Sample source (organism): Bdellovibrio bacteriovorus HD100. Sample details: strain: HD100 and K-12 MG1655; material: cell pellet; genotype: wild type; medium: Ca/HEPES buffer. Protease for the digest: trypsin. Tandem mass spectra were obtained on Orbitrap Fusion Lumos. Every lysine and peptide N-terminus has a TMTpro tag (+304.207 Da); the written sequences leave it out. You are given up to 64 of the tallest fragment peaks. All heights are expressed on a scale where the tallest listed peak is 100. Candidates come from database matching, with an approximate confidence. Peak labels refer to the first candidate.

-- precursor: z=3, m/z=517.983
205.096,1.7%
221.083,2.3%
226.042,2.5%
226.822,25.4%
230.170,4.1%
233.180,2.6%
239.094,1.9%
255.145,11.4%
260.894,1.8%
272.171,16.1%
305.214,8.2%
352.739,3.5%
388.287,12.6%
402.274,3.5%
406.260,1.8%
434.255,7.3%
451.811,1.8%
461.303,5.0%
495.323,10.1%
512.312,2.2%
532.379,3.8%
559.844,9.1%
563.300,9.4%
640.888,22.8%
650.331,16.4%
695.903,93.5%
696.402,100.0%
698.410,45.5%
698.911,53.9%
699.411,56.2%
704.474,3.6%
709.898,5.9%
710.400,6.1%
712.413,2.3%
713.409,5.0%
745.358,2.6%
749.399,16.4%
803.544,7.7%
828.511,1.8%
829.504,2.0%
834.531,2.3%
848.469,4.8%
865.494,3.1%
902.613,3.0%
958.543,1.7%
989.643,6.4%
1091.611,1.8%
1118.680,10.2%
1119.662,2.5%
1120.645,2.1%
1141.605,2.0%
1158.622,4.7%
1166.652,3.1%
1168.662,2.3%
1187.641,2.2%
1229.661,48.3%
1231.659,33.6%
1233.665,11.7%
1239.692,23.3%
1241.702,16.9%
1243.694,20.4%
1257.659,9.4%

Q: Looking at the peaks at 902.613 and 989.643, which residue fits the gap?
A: A residue mass of 87.032, that of serine (S), matches the observed gap of 87.030.

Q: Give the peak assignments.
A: y2 +PR 272.17; y3 +K 704.47; y3++ 352.74; y4 +V 803.54; y4++ 402.27; y5 +V 902.61; y5++ 451.81; y6 +S 989.64; y6++ 495.32; y7 +E 1118.68; y7++ 559.84; b1 +E 434.26; b2 +E 563.30; b3 +S 650.33; b4 +V 749.40; b5 +V 848.47; b6++ +K 640.89; y2-NH3 255.15; a1 406.26; prec-NH3+++ 512.31; intact tag 305.21

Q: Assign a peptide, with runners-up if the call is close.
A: EESVVKPR
Match probability: 99%

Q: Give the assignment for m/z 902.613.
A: m/z: 902.613 | Ion: y5 | Description: the last 5 residues (VVKPR), charge 1+

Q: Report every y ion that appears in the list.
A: y2, y3, y4, y5, y6 and y7.

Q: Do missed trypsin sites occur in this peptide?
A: No missed cleavages.

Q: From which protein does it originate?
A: Prepilin leader peptidase/N-methyltransferase (pilD, Q6MPJ1), residues 30 to 37.